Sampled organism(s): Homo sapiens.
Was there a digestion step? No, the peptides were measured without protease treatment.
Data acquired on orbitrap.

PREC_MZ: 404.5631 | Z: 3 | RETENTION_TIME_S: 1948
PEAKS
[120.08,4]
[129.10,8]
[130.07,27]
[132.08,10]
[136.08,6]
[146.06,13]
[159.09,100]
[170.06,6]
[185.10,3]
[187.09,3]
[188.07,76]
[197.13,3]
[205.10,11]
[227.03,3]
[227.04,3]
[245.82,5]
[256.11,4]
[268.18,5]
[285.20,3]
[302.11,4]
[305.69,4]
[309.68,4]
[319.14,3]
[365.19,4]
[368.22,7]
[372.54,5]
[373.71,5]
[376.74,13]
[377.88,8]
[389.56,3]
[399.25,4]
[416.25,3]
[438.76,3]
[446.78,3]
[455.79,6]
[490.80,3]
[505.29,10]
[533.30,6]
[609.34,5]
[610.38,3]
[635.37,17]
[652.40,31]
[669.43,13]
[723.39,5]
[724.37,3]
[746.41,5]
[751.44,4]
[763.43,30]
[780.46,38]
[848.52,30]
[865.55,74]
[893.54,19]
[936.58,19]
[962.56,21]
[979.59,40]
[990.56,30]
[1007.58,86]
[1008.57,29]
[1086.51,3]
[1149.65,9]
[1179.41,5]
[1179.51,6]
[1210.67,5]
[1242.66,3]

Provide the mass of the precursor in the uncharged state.
1210.667 Da = 3 × (m/z − 1.00728).

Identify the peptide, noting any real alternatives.
- KRNPRQINW [0.99]

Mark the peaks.
159.09 -> W immonium, 187.09 -> y1-H2O, 205.10 -> y1, 268.18 -> b2-NH3, 285.20 -> b2, 302.11 -> y2-NH3, 319.14 -> y2, 399.25 -> b3, 438.76 -> b7-NH3++, 609.34 -> internal PRQIN, 635.37 -> b5-NH3, 652.40 -> b5, 763.43 -> b6-NH3, 780.46 -> b6, 865.55 -> a7, 893.54 -> b7, 979.59 -> a8, 990.56 -> b8-NH3, 1007.58 -> b8

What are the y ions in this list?
y1 and y2.

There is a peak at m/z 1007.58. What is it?
The signal at m/z 1007.58 corresponds to b8, namely the first 8 residues (KRNPRQIN), charge 1+.